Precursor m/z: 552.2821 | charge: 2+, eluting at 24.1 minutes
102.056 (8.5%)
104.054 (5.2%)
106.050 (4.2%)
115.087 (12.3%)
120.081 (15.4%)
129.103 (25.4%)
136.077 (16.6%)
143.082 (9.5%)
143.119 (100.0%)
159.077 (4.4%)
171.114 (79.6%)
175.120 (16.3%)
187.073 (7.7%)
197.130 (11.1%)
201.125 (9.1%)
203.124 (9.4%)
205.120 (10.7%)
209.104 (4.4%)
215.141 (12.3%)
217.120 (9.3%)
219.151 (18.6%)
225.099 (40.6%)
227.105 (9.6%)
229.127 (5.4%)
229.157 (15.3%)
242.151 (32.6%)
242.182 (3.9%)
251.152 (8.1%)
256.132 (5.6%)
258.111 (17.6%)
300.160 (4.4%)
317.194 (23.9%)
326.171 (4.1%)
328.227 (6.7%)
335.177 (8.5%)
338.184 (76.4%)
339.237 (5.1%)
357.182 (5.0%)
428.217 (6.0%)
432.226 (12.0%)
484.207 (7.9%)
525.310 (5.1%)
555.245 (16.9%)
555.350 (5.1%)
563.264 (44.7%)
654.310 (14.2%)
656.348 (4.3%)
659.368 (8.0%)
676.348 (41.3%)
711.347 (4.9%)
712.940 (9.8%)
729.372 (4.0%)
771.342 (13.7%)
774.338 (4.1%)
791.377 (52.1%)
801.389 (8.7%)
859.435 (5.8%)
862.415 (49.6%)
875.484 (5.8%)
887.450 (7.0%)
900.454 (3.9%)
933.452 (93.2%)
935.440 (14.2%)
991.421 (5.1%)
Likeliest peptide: AVAADIMDAAR [0.99]
Mods: none
Calculated monoisotopic mass: 1102.5441 Da
Mass error: +5.0 ppm
Intensity explained: 55%
Bonds covered: 8 of 10
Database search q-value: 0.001
Measured neutral mass: 1102.550 Da
Peptide ends: one end was not made by the enzyme
Ions assigned:
y1+ 175.12
y3+ 317.19
y4+ 432.23
y5+ 563.26
y6+ 676.35
y7+ 791.38
y8+ 862.42
y9+ 933.45
b2+ 171.11
b3+ 242.15
b5+ 428.22
a2+ 143.12
internal-AA-CO 115.09
internal-AA 143.08
internal-AD-CO 159.08
internal-AD 187.07
internal-AAD 258.11
internal-VAAD 357.18
immonium M 104.05

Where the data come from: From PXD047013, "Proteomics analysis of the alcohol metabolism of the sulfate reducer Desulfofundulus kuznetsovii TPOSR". The material is from Desulfofundulus sp. TPOSR. Experimental condition: strain: TPOSR (DSM 110707); genome: GCF_011393055.1; material: cells; time: mid-exponential phase. The digesting enzyme was trypsin. Spectra were acquired by HCD fragmentation; the instrument was Orbitrap Exploris 480.